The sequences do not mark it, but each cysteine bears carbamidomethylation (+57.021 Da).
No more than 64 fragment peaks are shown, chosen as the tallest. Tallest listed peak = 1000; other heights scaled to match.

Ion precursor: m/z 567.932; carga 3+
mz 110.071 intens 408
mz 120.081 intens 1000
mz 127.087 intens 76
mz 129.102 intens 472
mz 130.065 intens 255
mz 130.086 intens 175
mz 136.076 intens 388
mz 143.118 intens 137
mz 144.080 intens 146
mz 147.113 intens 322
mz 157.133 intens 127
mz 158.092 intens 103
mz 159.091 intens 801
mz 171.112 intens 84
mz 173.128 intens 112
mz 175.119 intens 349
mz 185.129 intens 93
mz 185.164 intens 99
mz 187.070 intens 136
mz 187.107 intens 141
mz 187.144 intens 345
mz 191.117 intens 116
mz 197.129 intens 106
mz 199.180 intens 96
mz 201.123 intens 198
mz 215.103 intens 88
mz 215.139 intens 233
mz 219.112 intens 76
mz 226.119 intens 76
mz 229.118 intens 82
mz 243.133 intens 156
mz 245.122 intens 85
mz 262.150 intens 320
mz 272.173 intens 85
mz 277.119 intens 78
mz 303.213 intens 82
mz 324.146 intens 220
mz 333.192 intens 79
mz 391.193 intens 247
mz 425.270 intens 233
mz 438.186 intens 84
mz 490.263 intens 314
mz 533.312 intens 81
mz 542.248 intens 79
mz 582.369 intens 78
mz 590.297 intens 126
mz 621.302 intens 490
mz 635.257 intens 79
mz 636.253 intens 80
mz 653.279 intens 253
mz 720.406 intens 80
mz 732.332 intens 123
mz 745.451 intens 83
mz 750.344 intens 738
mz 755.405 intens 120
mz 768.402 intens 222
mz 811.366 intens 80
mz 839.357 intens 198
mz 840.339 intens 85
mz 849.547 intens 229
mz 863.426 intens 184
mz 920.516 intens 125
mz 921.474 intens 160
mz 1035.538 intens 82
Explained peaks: Imm-H 110.071; y1-NH3+ 158.092; Imm-W 159.091; y1+ 175.119; internal VE-CO 201.123; internal LE-CO 215.139; internal VE 229.118; internal LE 243.133; y2-NH3+ 245.122; y2+ 262.150; b2+ 324.146; y3+ 391.193; b3+ 438.186; y4+ 490.263; y5+ 621.302; b5-NH3+ 636.253; b5+ 653.279; y6-H2O+ 732.332; y6+ 750.344; a6+ 811.366; b6+ 839.357; y7+ 863.426
Rank 1: WHNSQWLEMVESR
Certainty: very strong
Other contenders: none
Modified residues: none; Chemical formula: C75H108N22O22S; Matched intensity: 46%; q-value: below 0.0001; From protein: Kinesin-associated protein 3 (Kifap3, P70188); Order taken from the database: W1-H2, S4-Q5

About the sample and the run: The sample originates from Mus musculus. Peptides were produced with trypsin as the protease. Fragmentation by HCD; spectra measured on Orbitrap Exploris 480.